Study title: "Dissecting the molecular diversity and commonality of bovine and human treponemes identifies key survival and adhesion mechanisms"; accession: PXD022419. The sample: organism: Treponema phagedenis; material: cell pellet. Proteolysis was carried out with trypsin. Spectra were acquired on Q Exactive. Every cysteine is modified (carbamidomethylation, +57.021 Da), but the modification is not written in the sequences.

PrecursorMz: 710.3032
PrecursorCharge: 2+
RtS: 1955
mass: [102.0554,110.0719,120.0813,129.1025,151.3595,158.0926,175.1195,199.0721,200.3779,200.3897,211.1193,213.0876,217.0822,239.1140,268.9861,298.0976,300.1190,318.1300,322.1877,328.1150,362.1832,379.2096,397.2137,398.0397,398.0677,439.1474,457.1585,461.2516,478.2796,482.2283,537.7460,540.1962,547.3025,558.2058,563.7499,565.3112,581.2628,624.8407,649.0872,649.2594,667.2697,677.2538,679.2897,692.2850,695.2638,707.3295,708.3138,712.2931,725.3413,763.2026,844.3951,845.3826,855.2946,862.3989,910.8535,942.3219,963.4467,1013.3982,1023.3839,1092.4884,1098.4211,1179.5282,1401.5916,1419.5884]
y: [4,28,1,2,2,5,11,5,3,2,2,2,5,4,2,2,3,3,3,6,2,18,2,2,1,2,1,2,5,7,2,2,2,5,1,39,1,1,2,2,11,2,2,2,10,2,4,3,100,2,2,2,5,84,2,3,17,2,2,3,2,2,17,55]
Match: (pyro)-QESETHCSVGFR (confidence 99%)
PTMs: cyclisation to pyroglutamate on the N-terminus; Molecular formula: C58H86N18O22S; Share of listed intensity explained: 80%; Backbone bonds with an ion: 10 of 11; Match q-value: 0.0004; Protein match: Bifunctional oligoribonuclease/PAP phosphatase NrnA (FUT82_07670, A0A0B7H026); Residues: 270-281; Neutral mass: 1418.592 Da; Order not shown by the fragments: Q1-E2
Fragment annotation:
175.1195: y1
322.1877: y2
379.2096: y3
478.2796: y4
565.3112: y5
725.3413: y6
862.3989: y7
963.4467: y8
482.2283: y8++
1092.4884: y9
1179.5282: y10
328.1150: b3
457.1585: b4
558.2058: b5
695.2638: b6
855.2946: b7
942.3219: b8
1098.4211: b10
158.0926: y1-NH3
362.1832: y3-NH3
461.2516: y4-NH3
547.3025: y5-H2O
707.3295: y6-H2O
708.3138: y6-NH3
844.3951: y7-H2O
845.3826: y7-NH3
537.7460: y9-H2O++
581.2628: y10-H2O++
439.1474: b4-H2O
540.1962: b5-H2O
677.2538: b6-H2O
1023.3839: b9-H2O
213.0876: a2
300.1190: a3
667.2697: a6
199.0721: int. ES-H2O
211.1193: int. TH-CO
217.0822: int. ES
239.1140: int. TH
298.0976: int. HC
318.1300: int. SET
102.0554: imm E
110.0719: imm H
120.0813: imm F